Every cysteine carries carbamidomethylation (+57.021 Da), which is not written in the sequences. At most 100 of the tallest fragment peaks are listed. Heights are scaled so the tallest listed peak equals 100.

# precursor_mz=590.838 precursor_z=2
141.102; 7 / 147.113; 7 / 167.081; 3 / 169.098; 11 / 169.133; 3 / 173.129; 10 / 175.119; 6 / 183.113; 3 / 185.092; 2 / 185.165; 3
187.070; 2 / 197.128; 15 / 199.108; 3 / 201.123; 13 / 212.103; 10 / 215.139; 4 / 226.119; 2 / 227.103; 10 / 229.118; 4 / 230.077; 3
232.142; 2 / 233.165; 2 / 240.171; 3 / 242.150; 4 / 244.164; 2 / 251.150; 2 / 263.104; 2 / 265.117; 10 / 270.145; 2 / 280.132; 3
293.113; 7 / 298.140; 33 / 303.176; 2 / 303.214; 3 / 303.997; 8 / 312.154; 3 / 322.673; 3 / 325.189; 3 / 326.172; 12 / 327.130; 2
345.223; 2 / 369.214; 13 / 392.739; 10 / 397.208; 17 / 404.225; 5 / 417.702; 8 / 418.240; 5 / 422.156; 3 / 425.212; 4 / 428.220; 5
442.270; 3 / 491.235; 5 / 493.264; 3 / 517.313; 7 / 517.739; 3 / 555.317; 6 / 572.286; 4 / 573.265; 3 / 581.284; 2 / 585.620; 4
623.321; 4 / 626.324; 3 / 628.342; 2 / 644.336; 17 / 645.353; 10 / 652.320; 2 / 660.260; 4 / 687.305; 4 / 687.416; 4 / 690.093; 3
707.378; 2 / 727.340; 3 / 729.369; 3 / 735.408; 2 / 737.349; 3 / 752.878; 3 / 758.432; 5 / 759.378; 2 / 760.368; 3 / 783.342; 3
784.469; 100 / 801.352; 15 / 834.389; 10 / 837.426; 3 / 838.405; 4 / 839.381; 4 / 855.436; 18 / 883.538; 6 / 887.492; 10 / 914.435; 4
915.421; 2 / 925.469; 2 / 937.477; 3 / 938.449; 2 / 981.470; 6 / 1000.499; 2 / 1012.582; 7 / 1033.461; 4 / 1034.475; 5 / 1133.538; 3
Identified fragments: 175.119: y1, 687.416: y7, 784.469: y8, 392.739: y8²⁺, 883.538: y9, 442.270: y9²⁺, 1012.582: y10, 555.317: y11²⁺, 169.098: b2, 298.140: b3, 397.208: b4, 280.132: b3-H2O, 141.102: a2, 270.145: a3, 369.214: a4, 226.119: internal PGA, 325.189: internal VPGA, 326.172: internal PEV
Candidate: APEVPGAVVVSR [high, 99%]
Modified residues: none; Formula: C52H89N15O16; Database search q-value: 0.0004; Protein's organism: Bos taurus
Likely also present: YEELQITAGR (2+), giving 232.142: y2, 293.113: b2, 303.176: y3, 404.225: y4, 422.156: b3, 517.313: y5, 887.492: y8

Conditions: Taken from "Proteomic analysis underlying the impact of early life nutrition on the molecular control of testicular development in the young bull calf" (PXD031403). The sample is from Bos taurus. Experimental condition: material: testes parenchyma. Proteolysis was carried out with trypsin. Instrument: Q Exactive (fragmentation by HCD).